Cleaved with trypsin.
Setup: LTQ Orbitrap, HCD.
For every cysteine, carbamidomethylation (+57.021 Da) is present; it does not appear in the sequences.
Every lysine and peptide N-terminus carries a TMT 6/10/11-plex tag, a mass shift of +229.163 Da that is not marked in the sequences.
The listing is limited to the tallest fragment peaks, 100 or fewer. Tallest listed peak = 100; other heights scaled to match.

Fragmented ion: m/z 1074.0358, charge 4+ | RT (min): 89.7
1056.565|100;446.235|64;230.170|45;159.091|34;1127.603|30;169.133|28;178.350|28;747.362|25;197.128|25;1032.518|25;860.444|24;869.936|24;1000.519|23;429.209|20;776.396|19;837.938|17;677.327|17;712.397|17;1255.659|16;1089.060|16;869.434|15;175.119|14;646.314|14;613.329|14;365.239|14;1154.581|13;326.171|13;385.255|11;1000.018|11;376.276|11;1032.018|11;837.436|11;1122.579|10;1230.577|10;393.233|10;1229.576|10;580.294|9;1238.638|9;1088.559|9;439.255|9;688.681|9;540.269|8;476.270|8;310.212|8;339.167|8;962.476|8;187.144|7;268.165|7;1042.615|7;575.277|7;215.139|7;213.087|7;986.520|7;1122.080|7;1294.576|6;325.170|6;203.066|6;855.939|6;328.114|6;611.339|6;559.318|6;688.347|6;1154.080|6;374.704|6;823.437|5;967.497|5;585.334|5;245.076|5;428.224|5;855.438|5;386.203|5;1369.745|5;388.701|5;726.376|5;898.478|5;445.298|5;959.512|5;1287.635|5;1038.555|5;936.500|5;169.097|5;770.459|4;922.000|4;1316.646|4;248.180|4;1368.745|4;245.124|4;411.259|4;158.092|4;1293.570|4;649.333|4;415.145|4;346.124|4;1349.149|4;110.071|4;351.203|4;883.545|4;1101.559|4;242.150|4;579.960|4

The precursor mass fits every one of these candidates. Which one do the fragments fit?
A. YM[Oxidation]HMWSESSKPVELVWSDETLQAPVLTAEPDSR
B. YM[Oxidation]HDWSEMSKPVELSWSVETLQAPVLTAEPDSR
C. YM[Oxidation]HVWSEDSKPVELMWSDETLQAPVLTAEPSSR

The answer is C. Per candidate, the matched b and y ions number 5 for A, 6 for B and 26 for C.

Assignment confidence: confident
Fragment assignments: {"y1": 175.12, "y4": 446.24, "y5": 575.28, "y6": 646.31, "y7": 747.36, "y8": 860.44, "y9": 959.51, "y10": 1056.57, "y11": 1127.60, "y12": 1255.66, "y13": 1368.75, "b1": 393.23, "b2": 540.27, "b3": 677.33, "b3++": 339.17, "b4": 776.40, "b4++": 388.70, "b5": 962.48, "b8": 1293.57, "b10++": 869.43, "b10+++": 579.96, "b12++": 967.50, "b13++": 1032.02, "b13+++": 688.35, "b14++": 1088.56, "b15++": 1154.08, "y1-NH3": 158.09, "y2-NH3": 245.12, "y4-H2O": 428.22, "y4-NH3": 429.21, "y10-H2O": 1038.56, "y12-NH3": 1238.64, "b2-CH4SO": 476.27, "b3-CH4SO": 613.33, "b4-CH4SO": 712.40, "b5-CH4SO": 898.48, "b8-CH4SO": 1229.58, "a1": 365.24, "a3": 649.33, "int(AP)": 169.10, "int(PV-CO)": 169.13, "int(TL-CO)": 187.14, "int(PV)": 197.13, "int(DS)": 203.07, "int(TL)": 215.14, "int(LQ)": 242.15, "int(ED)": 245.08, "int(APV)": 268.17, "int(PVL)": 310.21, "int(PVE)": 326.17, "int(DET-H2O)": 328.11, "int(DET)": 346.12, "int(PVLT)": 411.26, "int(PVEL)": 439.26, "int(SK)": 445.30, "int(PVLTAE)": 611.34, "Imm-H": 110.07, "Imm-W": 159.09, "intact tag": 230.17, "b13+++ iso1": 688.68, "b10++ iso1": 869.94, "b13++ iso1": 1032.52, "b14++ iso1": 1089.06, "b15++ iso1": 1154.58, "b8-CH4SO iso1": 1230.58, "b8 iso1": 1294.58, "y13 iso1": 1369.75}